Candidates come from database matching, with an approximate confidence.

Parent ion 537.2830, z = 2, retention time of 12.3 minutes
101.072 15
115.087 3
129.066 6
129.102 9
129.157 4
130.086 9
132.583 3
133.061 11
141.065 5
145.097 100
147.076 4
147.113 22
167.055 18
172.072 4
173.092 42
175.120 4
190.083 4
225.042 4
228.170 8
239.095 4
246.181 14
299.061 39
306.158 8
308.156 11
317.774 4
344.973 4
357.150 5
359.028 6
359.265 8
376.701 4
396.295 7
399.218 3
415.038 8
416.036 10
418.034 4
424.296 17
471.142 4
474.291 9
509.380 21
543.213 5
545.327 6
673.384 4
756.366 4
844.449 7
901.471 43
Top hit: TAGGNQADIVK
Estimated confidence: confident, 99%
Lower-ranked matches: none close
Mods: none | Elemental formula: C44H76N14O17 | Precursor error: +0.1 ppm | Cleavages seen: 8 of 10 | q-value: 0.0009 | Measured neutral mass: 1072.551 Da | Stretches of unproven order: T1-A2, G4-N5
Annotated peaks:
147.113: y1+ +K
246.181: y2+ +V
359.265: y3+ +I
474.291: y4+ +D
545.327: y5+ +A
673.384: y6+ +Q
844.449: y8+ +GN
901.471: y9+ +G
173.092: b2+ +TA
129.102: y1-H2O+
130.086: y1-NH3+
228.170: y2-H2O+
145.097: a2+
129.066: internal AG
172.072: internal GN
357.150: internal GGNQ
101.072: imm. Q

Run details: Protease for the digest: trypsin. Mass spectrometer: Q Exactive HF. Fragmentation method: HCD.